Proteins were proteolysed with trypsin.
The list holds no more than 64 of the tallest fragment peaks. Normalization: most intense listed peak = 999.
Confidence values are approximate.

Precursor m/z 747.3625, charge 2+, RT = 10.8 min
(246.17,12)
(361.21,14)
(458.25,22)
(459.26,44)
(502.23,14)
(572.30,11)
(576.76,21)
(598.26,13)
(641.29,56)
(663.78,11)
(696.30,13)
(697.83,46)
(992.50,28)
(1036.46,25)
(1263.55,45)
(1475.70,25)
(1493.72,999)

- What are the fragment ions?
  246.17: y(2); 361.21: y(3); 458.25: y(4); 572.30: y(5); 992.50: y(8); 576.76: y(9)^2; 641.29: y(10)^2; 697.83: y(11)^2; 502.23: b(4); 1036.46: b(8); 1263.55: y(10)-H2O; 1493.72: p

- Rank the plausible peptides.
  VIEC[+57.0215]YKENPDVK 0.99

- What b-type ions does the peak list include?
  b4 and b8.

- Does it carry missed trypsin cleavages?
  1, located after K6.